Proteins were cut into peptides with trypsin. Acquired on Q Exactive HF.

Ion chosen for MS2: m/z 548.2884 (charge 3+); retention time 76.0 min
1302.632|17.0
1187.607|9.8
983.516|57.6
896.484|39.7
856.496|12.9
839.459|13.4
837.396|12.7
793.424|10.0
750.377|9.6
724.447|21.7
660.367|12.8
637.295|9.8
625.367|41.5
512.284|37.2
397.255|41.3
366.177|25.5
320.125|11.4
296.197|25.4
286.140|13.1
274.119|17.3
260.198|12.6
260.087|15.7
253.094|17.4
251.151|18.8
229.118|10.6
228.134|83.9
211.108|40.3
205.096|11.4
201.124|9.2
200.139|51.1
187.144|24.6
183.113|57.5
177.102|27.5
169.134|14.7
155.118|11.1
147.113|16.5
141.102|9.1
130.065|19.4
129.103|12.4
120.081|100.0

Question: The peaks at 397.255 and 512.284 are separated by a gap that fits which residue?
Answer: A gap of 115.029 fits aspartate (D), residue mass 115.027.

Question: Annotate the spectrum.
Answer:
147.113	y1
260.198	y2
397.255	y3
512.284	y4
625.367	y5
839.459	y7
896.484	y8
983.516	y9
1187.607	y11
1302.632	y12
228.134	b2
129.103	y1-H2O
211.108	b2-NH3
200.139	a2
177.102	int(GF-CO)
201.124	int(ID-CO)
205.096	int(GF)
229.118	int(ID)
251.151	int(HL)
253.094	int(DH)
260.087	int(SGD)
286.140	int(IDG)
320.125	int(DGF)
366.177	int(IDH)
120.081	imm F

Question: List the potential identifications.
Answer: LNIDGFSGDVIDHLK, high

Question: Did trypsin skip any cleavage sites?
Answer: None were missed.

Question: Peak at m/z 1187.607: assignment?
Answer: That's y11 at m/z 1187.607, in other words the last 11 residues (GFSGDVIDHLK), charge 1+.

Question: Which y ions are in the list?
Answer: y1, y2, y3, y4, y5, y7, y8, y9, y11 and y12.